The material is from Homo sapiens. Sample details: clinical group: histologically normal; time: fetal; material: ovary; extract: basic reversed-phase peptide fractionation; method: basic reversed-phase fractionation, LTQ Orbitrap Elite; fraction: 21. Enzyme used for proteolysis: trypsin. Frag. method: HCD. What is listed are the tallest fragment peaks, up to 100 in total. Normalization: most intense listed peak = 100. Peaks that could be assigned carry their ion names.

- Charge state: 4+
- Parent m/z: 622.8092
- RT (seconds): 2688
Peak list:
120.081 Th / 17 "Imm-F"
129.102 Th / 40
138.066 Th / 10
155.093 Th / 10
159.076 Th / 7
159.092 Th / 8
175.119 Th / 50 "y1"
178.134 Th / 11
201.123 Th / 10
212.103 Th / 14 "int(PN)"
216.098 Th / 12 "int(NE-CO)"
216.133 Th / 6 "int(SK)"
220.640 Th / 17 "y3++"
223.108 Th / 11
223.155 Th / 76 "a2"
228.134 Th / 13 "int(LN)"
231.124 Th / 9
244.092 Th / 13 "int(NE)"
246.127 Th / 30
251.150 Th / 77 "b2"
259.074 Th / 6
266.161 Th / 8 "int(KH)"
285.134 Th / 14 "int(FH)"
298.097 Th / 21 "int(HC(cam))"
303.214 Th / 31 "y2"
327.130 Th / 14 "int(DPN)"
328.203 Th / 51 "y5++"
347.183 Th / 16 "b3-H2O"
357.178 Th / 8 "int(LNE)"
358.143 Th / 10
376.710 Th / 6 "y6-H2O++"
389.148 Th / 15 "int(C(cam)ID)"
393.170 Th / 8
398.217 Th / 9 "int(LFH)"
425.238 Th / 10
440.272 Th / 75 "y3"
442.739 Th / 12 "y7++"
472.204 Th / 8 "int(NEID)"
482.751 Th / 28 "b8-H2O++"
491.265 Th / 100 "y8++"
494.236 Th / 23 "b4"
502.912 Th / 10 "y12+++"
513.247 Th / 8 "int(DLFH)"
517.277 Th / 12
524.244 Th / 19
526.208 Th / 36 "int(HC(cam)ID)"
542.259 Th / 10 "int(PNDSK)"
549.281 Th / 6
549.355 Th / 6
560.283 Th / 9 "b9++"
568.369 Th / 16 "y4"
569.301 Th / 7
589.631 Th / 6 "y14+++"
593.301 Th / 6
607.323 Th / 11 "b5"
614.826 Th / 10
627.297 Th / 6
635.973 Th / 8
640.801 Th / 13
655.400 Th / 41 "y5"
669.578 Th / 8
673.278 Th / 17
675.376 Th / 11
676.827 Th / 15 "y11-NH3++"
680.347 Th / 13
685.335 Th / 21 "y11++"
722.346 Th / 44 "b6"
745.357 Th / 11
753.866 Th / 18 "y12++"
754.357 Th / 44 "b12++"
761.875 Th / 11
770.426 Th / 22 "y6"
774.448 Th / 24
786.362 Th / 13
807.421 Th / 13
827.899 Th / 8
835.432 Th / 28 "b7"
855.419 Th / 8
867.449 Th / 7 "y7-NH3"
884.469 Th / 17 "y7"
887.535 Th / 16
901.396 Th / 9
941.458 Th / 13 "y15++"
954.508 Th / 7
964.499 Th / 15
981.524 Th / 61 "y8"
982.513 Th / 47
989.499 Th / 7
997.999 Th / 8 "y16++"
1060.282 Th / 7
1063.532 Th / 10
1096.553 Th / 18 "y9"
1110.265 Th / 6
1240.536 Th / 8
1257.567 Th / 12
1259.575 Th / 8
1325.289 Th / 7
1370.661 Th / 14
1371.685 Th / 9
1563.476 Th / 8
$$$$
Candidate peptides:
- HLNEIDLFHC(cam)IDPNDSKHKR	0.99
Molecular formula: C107H166N34O33S
Calculated mass: 2487.2077 Da
Precursor mass error: -0.0 ppm
Cleavages seen: 16 of 19
Protein: Prostaglandin E synthase 3 (PTGES3, Q15185)
Measured neutral mass: 2487.208 Da
Residues the ladder does not order: H1-L2, N3-E4, C10-I11